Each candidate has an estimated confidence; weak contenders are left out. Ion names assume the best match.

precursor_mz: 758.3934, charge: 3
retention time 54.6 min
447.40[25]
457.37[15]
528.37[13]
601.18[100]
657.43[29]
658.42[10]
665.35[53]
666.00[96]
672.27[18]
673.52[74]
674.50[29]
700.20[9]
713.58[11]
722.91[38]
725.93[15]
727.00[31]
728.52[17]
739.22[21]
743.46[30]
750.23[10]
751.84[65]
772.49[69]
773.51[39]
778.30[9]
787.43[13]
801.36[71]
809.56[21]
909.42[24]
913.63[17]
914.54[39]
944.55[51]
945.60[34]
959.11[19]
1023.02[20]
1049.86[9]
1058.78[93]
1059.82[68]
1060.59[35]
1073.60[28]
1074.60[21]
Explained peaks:
y2 447.40
b3 457.37
b4 528.37
y8++ 601.18
b5 657.43
b5 iso1 658.42
y9++ 665.35
b11++ 672.27
y4 673.52
y4 iso1 674.50
y10++ 722.91
b6 772.49
b6 iso1 773.51
b13++ 801.36
y14++ 909.42
b8 944.55
b8 iso1 945.60
b9 1073.60
b9 iso1 1074.60
Candidate: (tmt)-GAVAEDGDELRT(fo)EPEAK(tmt) 85% or none of these 15%
Calculated monoisotopic mass: 2272.1589 Da; Backbone bonds with an ion: 10 of 16; Observed mass: 2272.158 Da; Stretches of unproven order: G1-V3, L10-R11, T12-E13, P14-E15, A16-K17

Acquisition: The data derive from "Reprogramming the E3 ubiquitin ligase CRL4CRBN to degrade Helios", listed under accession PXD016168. In terms of species, the sample is from Homo sapiens. Recorded for this sample: run type: fraction series; strain: Jurkat; material: cells; health: T-cell acute lymphoblastic leukemia cell line; time: 4 hours; tmt channels: vehicle (DMSO) x3, ALV1 1 µM, ALV2 1 µM; fraction: 21. The digesting enzyme was trypsin. The fragmentation method was CID, and the measurements were made on Orbitrap Fusion Lumos. Fragments were measured at unit resolution, so match them within 0.5 m/z.